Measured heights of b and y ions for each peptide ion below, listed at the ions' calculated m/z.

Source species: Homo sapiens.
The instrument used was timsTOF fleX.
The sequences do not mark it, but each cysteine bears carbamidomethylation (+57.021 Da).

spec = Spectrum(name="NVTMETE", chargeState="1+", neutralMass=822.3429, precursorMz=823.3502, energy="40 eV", mz_array=np.array([249.108,315.166,378.151,446.207,509.191,575.249,610.239,676.297,709.307]), intensity_array=np.array([253,573,533,786,320,999,506,393,326]), assignment=["y2+","b3+","y3+","b4+","y4+","b5+","y5+","b6+","y6+"])

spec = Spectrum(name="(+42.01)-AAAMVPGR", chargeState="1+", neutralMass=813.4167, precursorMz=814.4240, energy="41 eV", mz_array=np.array([256.129,329.193,387.170,486.238]), intensity_array=np.array([999,513,363,545]), assignment=["b3+","y3+","b4+","b5+"])

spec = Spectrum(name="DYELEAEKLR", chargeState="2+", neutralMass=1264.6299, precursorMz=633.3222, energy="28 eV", mz_array=np.array([521.224,545.341,745.420,858.504,987.547]), intensity_array=np.array([571,882,428,636,999]), assignment=["b4+","y4+","y6+","y7+","y8+"])

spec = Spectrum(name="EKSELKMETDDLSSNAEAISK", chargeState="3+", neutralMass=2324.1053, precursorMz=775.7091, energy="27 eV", mz_array=np.array([418.266,538.768,547.309,596.282,618.346,710.337,715.398,732.389,740.344,753.853,797.369,819.421,889.909,906.453,954.431,975.482,989.949,990.975,1019.537,1034.491,1046.491,1134.564]), intensity_array=np.array([638,628,457,619,695,771,685,419,771,809,685,542,999,523,599,419,961,580,390,438,514,485]), assignment=["y4+","b9++","y5+","b10++","y6+","b12++","b6+","y7+","y14++","b13++","b14++","y8+","b16++","y9+","b17++","b8+","b18++","y18++","y10+","y19++","b19++","y11+"])

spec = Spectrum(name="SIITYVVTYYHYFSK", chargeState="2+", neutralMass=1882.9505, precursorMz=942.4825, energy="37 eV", mz_array=np.array([314.207,415.255,544.277,578.318,677.387,681.336,776.455,844.399,877.503,1007.462,1108.510,1207.578,1306.647,1340.688,1469.710,1570.758]), intensity_array=np.array([481,999,493,734,759,289,614,253,289,842,108,265,541,445,602,373]), assignment=["b3+","b4+","y4+","b5+","b6+","y5+","b7+","y6+","b8+","y7+","y8+","y9+","y10+","b11+","y11+","y12+"])

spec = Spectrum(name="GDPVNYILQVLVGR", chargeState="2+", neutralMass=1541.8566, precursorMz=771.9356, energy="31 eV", mz_array=np.array([232.140,270.108,331.209,369.177,444.293,483.220,543.361,646.283,671.420,759.367,784.504,872.451,897.588,1000.510,1060.651,1099.578,1174.694,1212.662,1273.763,1311.731]), intensity_array=np.array([813,742,681,690,433,999,716,973,752,840,663,504,672,300,734,477,212,203,186,371]), assignment=["y2+","b3+","y3+","b4+","y4+","b5+","y5+","b6+","y6+","b7+","y7+","b8+","y8+","b9+","y9+","b10+","y10+","b11+","y11+","b12+"])